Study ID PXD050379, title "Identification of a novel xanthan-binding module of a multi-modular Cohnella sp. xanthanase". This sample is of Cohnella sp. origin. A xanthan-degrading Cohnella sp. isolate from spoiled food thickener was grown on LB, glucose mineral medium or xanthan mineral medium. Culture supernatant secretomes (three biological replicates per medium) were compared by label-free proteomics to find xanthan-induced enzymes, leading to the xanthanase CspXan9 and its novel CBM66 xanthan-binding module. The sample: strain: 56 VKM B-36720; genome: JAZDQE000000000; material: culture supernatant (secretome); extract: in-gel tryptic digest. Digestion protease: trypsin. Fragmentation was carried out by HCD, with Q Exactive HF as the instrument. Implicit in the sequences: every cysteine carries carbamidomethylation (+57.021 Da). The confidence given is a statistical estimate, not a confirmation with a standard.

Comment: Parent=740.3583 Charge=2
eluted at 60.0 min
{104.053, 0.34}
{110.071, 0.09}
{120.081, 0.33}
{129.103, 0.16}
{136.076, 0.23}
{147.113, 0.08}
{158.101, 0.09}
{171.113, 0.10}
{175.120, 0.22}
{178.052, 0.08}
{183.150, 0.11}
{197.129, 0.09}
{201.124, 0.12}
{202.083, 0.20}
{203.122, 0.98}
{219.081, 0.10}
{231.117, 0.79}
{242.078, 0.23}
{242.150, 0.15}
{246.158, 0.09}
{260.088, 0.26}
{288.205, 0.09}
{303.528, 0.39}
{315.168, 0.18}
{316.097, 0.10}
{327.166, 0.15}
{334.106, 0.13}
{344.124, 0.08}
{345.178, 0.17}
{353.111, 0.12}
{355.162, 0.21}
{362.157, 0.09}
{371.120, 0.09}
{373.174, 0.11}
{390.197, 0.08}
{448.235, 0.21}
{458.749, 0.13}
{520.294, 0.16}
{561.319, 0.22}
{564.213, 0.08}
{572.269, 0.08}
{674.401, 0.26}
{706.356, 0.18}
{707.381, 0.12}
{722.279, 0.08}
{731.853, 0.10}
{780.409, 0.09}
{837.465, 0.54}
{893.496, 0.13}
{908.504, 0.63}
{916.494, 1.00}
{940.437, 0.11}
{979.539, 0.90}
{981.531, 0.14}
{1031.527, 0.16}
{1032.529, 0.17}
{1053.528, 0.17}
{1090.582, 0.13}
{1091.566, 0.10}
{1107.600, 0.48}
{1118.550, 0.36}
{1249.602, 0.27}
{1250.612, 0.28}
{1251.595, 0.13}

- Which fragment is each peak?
  175.120 (y1+) | 520.294 (y4+) | 706.356 (y6+) | 916.494 (y8+) | 458.749 (y8++) | 1031.527 (y9+) | 1118.550 (y10+) | 1249.602 (y11+) | 231.117 (b2+) | 362.157 (b3+) | 564.213 (b5+) | 203.122 (a2+) | 731.853 (p-NH3++) | 316.097 (internal MSD-H2O) | 334.106 (internal MSD) | 104.053 (imm. M) | 1032.529 (y9+ M+1) | 1250.612 (y11+ M+1)

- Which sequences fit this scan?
  MVMSDPIADMLTR
Conf.: almost certain

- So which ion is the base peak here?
  The m/z 916.494 peak is y8+, meaning the last 8 residues (PIADMLTR), charge 1+.

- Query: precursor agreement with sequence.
  The expected m/z is 740.3538, making the error +6.0 ppm.